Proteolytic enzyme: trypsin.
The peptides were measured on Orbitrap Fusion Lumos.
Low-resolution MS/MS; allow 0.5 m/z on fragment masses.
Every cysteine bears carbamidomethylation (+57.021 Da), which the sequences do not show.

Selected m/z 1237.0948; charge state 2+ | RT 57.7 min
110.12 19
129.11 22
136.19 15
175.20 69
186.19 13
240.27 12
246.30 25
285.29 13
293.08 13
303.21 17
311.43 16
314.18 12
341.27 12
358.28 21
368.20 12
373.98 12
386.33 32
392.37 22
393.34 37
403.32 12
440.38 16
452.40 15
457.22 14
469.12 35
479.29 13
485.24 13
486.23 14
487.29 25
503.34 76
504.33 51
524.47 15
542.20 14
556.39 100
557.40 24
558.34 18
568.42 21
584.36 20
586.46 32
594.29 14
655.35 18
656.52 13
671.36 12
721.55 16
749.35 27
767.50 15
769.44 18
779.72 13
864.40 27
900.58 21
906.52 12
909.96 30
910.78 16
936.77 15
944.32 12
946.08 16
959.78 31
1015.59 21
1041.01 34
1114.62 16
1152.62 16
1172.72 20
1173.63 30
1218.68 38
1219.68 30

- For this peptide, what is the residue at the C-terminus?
  K = lysine.

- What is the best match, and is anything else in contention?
  KGTVTVYDSQGNAHDMNVYFVK
Estimated confidence: 0.99

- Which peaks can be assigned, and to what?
  y2 (246.30), y3 (393.34), y4 (556.39), y5 (655.35), y6 (769.44), y7 (900.58), y8 (1015.59), y9 (1152.62), b2 (186.19), b4 (386.33), b5 (487.29), b6 (586.46), b7 (749.35), b8 (864.40), b18++ (959.78), b19++ (1041.01), b20++ (1114.62), y1-H2O (129.11), b6-H2O (568.42), a4 (358.28), a7 (721.55), imm(H) (110.12), imm(Y) (136.19), y4 iso1 (557.40)

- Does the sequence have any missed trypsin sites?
  1 in total, after K1.

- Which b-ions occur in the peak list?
  b2, b4, b5, b6, b7, b8, b18, b19 and b20.

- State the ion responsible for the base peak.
  mz=556.39; ion=y4; description=the last 4 residues (YFVK), charge 1+